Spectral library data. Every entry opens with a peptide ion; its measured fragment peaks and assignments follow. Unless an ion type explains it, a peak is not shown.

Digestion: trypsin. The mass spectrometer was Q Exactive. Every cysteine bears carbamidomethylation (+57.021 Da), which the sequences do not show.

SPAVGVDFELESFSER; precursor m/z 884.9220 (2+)
[120.081:5] (imm. F), [141.102:4] (int. PA-CO), [157.097:22] (a2), [169.097:11] (int. PA),
[175.119:10] (y1), [185.092:34] (b2), [228.134:4] (a3), [238.118:12] (b3-H2O),
[256.128:100] (b3), [268.165:9] (int. PAV), [325.186:5] (int. PAVG), [327.202:28] (a4),
[337.186:5] (b4-H2O), [355.197:25] (b4), [391.193:7] (y3), [394.208:5] (b5-H2O),
[412.218:17] (b5), [424.257:3] (int. PAVGV), [483.292:9] (a6), [493.274:4] (b6-H2O),
[511.287:10] (b6), [538.260:4] (y4), [539.278:3] (int. PAVGVD), [625.292:15] (y5),
[626.307:8] (b7), [754.334:11] (y6), [841.404:5] (y15 2+), [867.418:17] (y7),
[996.459:15] (y8), [1143.528:29] (y9), [1258.555:53] (y10), [1357.625:18] (y11),
[1396.646:3] (y12-H2O), [1414.645:96] (y12), [1513.712:20] (y13), [1584.753:11] (y14)
Reliability: 0.99